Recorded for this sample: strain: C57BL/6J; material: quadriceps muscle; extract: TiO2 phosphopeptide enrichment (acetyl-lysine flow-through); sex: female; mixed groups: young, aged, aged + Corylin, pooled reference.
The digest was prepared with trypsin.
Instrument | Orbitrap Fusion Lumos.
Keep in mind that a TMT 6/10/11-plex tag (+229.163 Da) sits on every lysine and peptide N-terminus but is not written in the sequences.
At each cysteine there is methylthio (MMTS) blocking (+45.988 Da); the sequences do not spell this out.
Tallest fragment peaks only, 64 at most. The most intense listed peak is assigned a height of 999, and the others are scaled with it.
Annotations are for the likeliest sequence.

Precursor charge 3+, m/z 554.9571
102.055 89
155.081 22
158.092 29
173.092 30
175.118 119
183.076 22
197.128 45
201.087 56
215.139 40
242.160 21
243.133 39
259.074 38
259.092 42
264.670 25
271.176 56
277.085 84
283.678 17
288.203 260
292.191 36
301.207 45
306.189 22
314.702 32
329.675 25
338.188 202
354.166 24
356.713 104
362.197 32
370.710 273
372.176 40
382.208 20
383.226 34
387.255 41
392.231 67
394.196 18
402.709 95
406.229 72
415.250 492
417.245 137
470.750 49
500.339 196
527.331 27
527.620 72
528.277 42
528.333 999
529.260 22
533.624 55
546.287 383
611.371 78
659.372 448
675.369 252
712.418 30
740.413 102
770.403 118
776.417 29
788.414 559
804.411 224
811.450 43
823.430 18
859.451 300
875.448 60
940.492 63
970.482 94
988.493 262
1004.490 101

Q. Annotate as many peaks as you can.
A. y1 +R 175.12, y2 +L 288.20, y3 +E 417.25, y4 +E 546.29, y5 +I 659.37, y6 +E 788.41, y7 +A 859.45, y8 +Q(deam) 988.49, b1 +A 301.21, b2 +N 415.25, b3 +L 528.33, b4 +M(ox) 675.37, b5 +Q(deam) 804.41, b6 +A 875.45, b7 +E 1004.49, y1-NH3 158.09, y2-NH3 271.18, y4-H2O 528.28, y4-NH3 529.26, y6-H2O 770.40, y8-H2O 970.48, b4-CH4SO 611.37, b5-CH4SO 740.41, b6-CH4SO 811.45, b7-CH4SO 940.49, a2 387.26, a3 500.34, a5 776.42, precursor-CH4SO³⁺ 533.62, int. Q(deam)A-CO 173.09, int. Q(deam)A 201.09, int. EI-CO 215.14, int. EI 243.13, int. EE 259.09, int. M(ox)Q(deam) 277.09, int. EIE-H2O 354.17, int. EIE 372.18, immonium E 102.06

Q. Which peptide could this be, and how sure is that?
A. ANLM(ox)Q(deam)AEIEELR
Posterior probability: 99%
Alternatives: none found

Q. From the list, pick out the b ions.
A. b1, b2, b3, b4, b5, b6 and b7.

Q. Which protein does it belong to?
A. Myosin-4 (Myh4, Q5SX39), residues 1682 to 1693.

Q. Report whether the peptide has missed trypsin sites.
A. Zero missed sites.